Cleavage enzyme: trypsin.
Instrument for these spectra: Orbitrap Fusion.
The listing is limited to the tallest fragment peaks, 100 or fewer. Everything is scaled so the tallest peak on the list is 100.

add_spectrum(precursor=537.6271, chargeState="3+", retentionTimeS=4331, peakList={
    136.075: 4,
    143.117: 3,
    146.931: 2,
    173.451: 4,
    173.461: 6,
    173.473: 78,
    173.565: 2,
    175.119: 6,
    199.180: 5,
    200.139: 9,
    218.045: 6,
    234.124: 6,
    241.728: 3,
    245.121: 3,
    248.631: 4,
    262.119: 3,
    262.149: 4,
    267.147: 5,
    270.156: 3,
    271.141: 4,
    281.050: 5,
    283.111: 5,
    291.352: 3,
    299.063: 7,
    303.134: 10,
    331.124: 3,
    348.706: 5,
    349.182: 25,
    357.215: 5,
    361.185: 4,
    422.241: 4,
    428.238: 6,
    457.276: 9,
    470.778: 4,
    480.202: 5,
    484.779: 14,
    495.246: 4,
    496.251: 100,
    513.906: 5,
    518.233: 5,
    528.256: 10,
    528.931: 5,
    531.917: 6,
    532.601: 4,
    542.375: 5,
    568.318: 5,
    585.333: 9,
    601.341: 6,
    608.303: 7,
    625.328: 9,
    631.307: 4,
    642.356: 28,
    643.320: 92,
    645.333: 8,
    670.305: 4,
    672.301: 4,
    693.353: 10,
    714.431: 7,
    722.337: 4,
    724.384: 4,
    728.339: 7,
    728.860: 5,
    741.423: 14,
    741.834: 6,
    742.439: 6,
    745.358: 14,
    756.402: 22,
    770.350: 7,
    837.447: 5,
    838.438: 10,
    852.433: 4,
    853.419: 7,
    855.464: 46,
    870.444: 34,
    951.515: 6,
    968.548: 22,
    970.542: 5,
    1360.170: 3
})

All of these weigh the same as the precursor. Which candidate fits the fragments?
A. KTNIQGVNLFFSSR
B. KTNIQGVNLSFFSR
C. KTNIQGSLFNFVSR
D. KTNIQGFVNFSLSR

A
Matched b and y ions per candidate: 16 for A, 13 for B, 5 for C and 5 for D.

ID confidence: 0.99
Fragment ions: 175.119: y1 | 245.121: y2-NH3 | 248.631: y4++ | 262.149: y2 | 271.141: int(GVN) | 349.182: y3 | 428.238: b8++ | 457.276: b4 | 484.779: b9++ | 496.251: y4 | 585.333: b5 | 625.328: b6-NH3 | 642.356: b6 | 643.320: y5 | 741.423: b7 | 756.402: y6 | 838.438: b8-NH3 | 852.433: y7-H2O | 853.419: y7-NH3 | 855.464: b8 | 870.444: y7 | 951.515: b9-NH3 | 968.548: b9